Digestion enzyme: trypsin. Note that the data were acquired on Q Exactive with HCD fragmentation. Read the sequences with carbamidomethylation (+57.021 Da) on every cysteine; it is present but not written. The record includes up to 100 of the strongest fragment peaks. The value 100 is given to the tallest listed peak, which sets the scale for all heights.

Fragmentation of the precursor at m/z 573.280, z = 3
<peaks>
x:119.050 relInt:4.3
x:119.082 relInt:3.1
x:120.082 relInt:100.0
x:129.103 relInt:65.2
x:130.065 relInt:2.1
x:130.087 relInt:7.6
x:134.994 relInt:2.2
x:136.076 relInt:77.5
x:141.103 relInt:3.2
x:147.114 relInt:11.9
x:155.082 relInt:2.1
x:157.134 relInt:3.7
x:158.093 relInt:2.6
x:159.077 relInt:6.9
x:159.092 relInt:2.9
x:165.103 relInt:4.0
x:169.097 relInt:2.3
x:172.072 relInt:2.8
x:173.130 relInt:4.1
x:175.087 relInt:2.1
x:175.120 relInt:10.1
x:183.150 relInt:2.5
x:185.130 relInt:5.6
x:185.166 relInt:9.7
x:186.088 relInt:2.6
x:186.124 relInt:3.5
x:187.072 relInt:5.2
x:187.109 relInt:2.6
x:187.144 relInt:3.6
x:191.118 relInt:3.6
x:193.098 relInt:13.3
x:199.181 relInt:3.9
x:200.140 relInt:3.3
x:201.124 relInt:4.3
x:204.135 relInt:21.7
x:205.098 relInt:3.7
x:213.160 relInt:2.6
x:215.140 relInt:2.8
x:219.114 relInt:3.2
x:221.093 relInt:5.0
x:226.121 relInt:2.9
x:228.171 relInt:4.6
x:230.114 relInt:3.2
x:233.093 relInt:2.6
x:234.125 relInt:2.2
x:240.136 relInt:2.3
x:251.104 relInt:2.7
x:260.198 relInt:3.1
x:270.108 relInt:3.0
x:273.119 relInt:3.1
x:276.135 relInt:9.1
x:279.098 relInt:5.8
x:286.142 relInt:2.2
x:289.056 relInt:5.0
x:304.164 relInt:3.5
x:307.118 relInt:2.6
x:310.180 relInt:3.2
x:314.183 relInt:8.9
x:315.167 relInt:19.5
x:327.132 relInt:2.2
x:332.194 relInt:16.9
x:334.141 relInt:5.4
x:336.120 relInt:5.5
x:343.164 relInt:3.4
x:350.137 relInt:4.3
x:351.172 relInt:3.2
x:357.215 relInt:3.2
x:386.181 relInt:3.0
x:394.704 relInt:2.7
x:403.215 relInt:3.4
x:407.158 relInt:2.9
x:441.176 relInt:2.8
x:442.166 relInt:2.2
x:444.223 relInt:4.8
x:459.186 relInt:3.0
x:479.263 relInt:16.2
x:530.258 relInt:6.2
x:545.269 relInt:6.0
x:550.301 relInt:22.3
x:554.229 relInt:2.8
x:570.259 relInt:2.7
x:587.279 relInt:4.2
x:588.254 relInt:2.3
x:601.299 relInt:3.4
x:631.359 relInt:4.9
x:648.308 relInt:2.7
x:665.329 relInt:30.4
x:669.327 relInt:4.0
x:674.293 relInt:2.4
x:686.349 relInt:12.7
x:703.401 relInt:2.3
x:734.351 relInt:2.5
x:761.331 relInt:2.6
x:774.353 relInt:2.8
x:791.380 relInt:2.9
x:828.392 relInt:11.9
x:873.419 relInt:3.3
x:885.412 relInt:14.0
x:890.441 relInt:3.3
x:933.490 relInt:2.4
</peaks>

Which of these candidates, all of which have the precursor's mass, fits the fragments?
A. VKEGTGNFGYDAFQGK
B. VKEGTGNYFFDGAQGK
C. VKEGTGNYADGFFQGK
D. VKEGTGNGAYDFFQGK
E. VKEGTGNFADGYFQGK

A, sequence VKEGTGNFGYDAFQGK.

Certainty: 99%
Ion assignments: 120.082 [F immonium], 136.076 [Y immonium], 129.103 [y(1)-H2O], 665.329 [y(6)], 550.301 [y(5)], 204.135 [y(2)], 315.167 [y(3)-NH3], 332.194 [y(3)], 479.263 [y(4)], 885.412 [y(8)], 193.098 [internal GY-CO], 686.349 [b(7)], 147.114 [y(1)], 828.392 [y(7)], 276.135 [internal FQ], 314.183 [y(3)-H2O], 130.087 [y(1)-NH3], 159.077 [internal GT], 279.098 [internal YD], 336.120 [internal GYD], 334.141 [internal DAF], 187.072 [internal EG], 221.093 [internal GY], 228.171 [b(2)], 350.137 [internal YDA], 669.327 [b(7)-NH3], 205.098 [internal FG], 191.118 [internal AF-CO], 186.124 [y(2)-H2O], 890.441 [b(9)], 873.419 [b(9)-NH3], 219.114 [internal AF], 357.215 [b(3)], 273.119 [internal TGN], 407.158 [internal GYDA], 172.072 [internal GN], 251.104 [internal YD-CO], 648.308 [y(6)-NH3], 186.088 [internal QG], 187.109 [y(2)-NH3], 158.093 [internal QG-CO], 240.136 [y(4)++]